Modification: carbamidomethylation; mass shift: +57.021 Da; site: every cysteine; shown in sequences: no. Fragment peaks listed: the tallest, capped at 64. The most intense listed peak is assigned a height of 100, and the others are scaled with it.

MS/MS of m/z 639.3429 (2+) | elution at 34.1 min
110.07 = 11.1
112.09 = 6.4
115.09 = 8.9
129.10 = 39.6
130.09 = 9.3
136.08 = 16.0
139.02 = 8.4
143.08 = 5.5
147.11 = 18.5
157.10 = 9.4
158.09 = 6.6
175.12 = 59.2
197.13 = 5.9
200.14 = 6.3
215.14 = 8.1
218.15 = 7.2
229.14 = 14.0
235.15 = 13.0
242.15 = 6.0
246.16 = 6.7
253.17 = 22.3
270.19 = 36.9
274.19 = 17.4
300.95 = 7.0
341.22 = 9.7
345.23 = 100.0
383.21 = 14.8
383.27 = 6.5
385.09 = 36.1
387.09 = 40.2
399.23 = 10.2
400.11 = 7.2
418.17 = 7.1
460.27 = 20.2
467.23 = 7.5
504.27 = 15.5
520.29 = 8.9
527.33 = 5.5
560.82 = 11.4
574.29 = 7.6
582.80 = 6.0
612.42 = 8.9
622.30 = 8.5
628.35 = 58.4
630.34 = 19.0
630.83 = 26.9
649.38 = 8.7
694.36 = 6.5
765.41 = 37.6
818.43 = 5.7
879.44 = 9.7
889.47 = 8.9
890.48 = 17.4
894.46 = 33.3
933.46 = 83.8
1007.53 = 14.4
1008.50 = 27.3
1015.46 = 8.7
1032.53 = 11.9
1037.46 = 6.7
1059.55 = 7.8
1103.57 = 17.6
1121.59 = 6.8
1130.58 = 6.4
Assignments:
y1 +R	175.12
y2 +A	246.16
y3 +V	345.23
y6 +SFD	694.36
y8 +NA	879.44
y9 +E	1008.50
y10++ +R	582.80
b7	818.43
b8 +D	933.46
b8++	467.23
b9 +V	1032.53
b10 +A	1103.57
y1-NH3	158.09
y2-NH3	229.14
y10-NH3++	574.29
b2-NH3	253.17
p-H2O++	630.34
p-NH3++	630.83
imm. R-NH3	112.09
Best hit: IRENASFDVAR
Reliability: firm
Modifications: none
Chemical formula: C54H88N18O18
Theoretical neutral mass: 1276.6524 Da
Explained intensity: 40%
Bond coverage: 8 of 10
Species: Carnobacterium maltaromaticum
Neutral mass: 1276.671 Da
Residues whose order the peaks leave open: N4-A5, S6-F7

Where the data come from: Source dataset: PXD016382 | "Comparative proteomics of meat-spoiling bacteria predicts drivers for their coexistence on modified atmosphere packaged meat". Conditions of this sample: material: bacterial cells; medium: meat simulation medium; time: exponential growth phase. Cleavage enzyme: trypsin. Instrument = Q Exactive HF-X; fragmentation = HCD.